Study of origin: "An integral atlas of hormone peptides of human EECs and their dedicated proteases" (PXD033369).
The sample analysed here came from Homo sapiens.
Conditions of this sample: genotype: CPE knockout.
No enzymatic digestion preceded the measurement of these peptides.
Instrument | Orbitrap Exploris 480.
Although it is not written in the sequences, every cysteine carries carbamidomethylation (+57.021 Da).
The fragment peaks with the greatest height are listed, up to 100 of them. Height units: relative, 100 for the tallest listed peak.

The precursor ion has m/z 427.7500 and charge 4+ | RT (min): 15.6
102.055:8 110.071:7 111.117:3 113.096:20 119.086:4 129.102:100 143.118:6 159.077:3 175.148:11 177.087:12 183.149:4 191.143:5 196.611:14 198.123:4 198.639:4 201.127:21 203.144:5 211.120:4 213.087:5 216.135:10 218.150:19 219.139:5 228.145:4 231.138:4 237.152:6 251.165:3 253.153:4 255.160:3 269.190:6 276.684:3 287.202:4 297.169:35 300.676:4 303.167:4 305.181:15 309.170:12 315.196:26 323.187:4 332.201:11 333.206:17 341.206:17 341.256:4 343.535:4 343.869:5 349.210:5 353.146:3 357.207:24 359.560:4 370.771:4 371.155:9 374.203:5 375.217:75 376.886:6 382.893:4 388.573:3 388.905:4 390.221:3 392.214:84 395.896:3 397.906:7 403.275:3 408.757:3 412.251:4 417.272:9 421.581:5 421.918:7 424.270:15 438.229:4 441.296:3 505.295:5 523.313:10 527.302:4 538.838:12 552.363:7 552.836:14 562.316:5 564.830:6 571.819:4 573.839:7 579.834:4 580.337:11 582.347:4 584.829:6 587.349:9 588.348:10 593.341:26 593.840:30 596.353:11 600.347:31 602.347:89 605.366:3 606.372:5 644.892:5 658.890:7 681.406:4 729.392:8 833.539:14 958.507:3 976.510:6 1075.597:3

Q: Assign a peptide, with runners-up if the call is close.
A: KVLKQVHPDTGISSKA, 99%

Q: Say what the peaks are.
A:
218.150  y2
305.181  y3
392.214  y4
196.611  y4++
505.295  y5
253.153  y5++
562.316  y6
438.229  y9++
527.302  y15+++
341.256  b3
833.539  b7
417.272  b7++
523.313  b9++
349.210  b9+++
573.839  b10++
382.893  b10+++
602.347  b11++
658.890  b12++
201.127  y2-NH3
374.203  y4-H2O
323.187  y7-H2O++
408.757  b7-NH3++
564.830  b10-H2O++
593.341  b11-H2O++
593.840  b11-NH3++
303.167  internal SSK
371.155  internal PDTG
110.071  imm H
Likely also present: ARPVKEPRGLSA (3+, m/z 427.59): y2 177.087, b2 228.145, b4 424.270, b5 552.363, y6 600.347, b6 681.406, y7 729.392